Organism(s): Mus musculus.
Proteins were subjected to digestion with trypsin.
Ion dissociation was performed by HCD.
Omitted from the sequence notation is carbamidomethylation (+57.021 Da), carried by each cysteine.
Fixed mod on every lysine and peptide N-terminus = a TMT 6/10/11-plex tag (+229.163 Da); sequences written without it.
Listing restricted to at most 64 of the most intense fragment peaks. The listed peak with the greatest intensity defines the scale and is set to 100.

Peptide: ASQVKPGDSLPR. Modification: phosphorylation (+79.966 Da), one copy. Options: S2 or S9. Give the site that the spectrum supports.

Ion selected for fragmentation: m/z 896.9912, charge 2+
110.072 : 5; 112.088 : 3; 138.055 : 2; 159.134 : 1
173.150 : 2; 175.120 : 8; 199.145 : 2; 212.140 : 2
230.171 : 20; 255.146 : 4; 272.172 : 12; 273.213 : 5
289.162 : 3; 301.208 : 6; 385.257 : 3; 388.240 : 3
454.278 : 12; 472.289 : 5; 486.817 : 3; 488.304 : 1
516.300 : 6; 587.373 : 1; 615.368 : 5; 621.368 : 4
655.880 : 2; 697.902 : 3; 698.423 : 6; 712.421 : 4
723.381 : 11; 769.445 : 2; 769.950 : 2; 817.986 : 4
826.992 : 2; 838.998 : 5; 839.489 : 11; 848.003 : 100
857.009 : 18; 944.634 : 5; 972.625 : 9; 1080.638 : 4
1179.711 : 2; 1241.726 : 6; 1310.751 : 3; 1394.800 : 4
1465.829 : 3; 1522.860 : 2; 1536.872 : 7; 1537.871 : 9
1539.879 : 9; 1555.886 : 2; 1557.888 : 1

It sits on S9: ASQVKPGDS[Phospho]LPR. The site that agrees with b(3) at 516.300, b(5) at 972.625 and b(8) at 1241.726 is S9 and not S2.

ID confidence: 0.99
Labelled peaks:
  848.003 parent-H3PO4++
  230.171 whole tag
  454.278 y(4)-H3PO4
  272.172 y(2)
  723.381 y(7)-H3PO4
  972.625 b(5)
  175.120 y(1)
  516.300 b(3)
  301.208 b(1)
  1241.726 b(8)
  615.368 b(4)
  944.634 a(5)
  273.213 a(1)
  621.368 b(8)++
  1394.800 y(11)-H3PO4
  255.146 y(2)-NH3
  712.421 b(10)-H3PO4++
  1080.638 y(8)-H3PO4
  697.902 y(11)-H3PO4++
  385.257 y(3)
  1310.751 b(9)-H3PO4
  112.088 immonium R-NH3
  388.240 b(2)
  1179.711 y(9)-H3PO4
  655.880 b(9)-H3PO4++
  587.373 a(4)
  488.304 a(3)